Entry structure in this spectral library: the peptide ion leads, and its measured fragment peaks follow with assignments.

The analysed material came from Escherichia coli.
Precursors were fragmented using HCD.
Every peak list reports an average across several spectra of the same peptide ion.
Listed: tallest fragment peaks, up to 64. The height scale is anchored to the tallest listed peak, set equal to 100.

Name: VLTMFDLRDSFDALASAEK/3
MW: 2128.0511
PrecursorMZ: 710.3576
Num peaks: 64
147.077 11
147.113 27 y1
157.097 18
159.092 16
169.134 11
175.120 19
183.113 11
183.150 46
185.166 100 a2
197.129 14 LT-18 internal
200.140 10
201.124 13 DL-28 internal
205.100 18
211.145 32
212.103 16 ASA-18 internal
213.124 13
213.160 47 b2
215.140 33 LT internal
216.098 12
217.135 19
226.120 15
227.103 10
229.118 11 DL internal
229.155 56
230.114 16 ASA internal
231.115 28
239.114 10
244.130 55 y5-18(2+)
249.124 42
258.146 19 y2-18
263.139 10
276.156 16 y2
277.119 13
284.124 12
284.170 13
296.197 15 b3-18
314.208 12 b3
326.209 12
337.224 20
347.193 15 y3
361.221 19
374.171 26
397.208 12
428.216 11
434.225 28 y4
505.260 25 y5
512.289 14
611.357 20
640.212 23
689.383 19 y7
714.383 40
769.382 12 y14(2+)
827.451 11
842.913 33 y15(2+)
881.412 12
908.435 29 y16(2+)
924.516 25
958.961 83 y17(2+)
964.449 16
1015.498 18 y18(2+)
1059.490 19
1228.532 18
1299.575 14
1307.630 25
Estimated probability: 99%

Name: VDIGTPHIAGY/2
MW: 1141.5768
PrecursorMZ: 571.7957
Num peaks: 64
84.045 6
84.081 7
86.097 100 immonium L/I
87.056 4
102.055 4
110.072 13 immonium H
113.071 4
120.081 5
124.452 4
124.471 8
124.480 8
124.491 10
124.500 11
124.511 6
124.520 8
124.530 6
129.102 7
130.086 6
136.076 9 immonium Y
141.066 6
141.102 5
143.118 4
147.113 8
157.133 4
158.092 23
169.097 13
171.113 4
175.119 10
182.081 7 y1
186.087 17
186.123 5
187.107 14 a2
187.144 4
201.123 9
214.118 4
215.102 20 b2
215.139 4
229.118 4
235.119 18
239.102 6 y2
240.134 5
255.145 11
270.108 7
272.172 4
299.171 11
301.784 10
318.177 7
348.203 6 PHI internal
393.187 4 GTPH internal
456.292 10
478.276 4
488.260 5
528.313 29
560.281 4 y5
614.351 5
615.353 7
641.397 4
657.334 14 y6
742.444 6
797.393 4 y8-18
815.401 6 y8
815.476 4
843.493 11
886.507 5
Estimated probability: 99%

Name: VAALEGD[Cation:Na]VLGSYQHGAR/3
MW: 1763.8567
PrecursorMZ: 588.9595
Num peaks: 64
101.071 16 immonium Q
102.055 15 immonium E
110.071 63 immonium H
112.087 9 immonium R-17
115.087 9 AA-28 internal
120.081 61
129.103 31
130.087 16
136.076 70 immonium Y
143.082 7 AA internal
143.118 82 a2
147.113 30
157.134 23 AL-28 internal
158.093 9 y1-17
166.061 21
171.113 100 b2
173.129 8
175.119 59 y1
185.129 11 AL internal
185.165 11
193.097 75
195.088 12 HG internal
197.129 11
215.140 10
220.622 10 y4(2+)
229.118 8
242.150 36 b3
248.161 24
251.151 25
260.198 10
276.137 7 y5-17(2+)
292.130 9 YQ internal
303.178 30 y3
314.178 11
423.211 10 y4-17
440.238 40 y4
490.265 19
508.203 9
551.270 11 y5-17
555.277 26
568.297 19 y5
579.238 13
606.318 8
641.301 42 y12(2+)
678.306 35 b7
696.818 10 y13-18(2+)
697.316 12 y13-17(2+)
705.823 48 y13(2+)
731.361 12 y6
762.364 41 y14(2+)
777.374 13 b8
788.877 9 y15-18(2+)
789.375 11 y15-17(2+)
797.884 84 y15(2+)
800.382 8 y7-18
818.395 11 y7
824.395 8 y16-18(2+)
824.894 11 y16-17(2+)
833.403 81 y16(2+)
858.394 7 y8-17
875.414 25 y8
880.369 10
1006.527 9
1087.571 10 y10
Estimated probability: 99%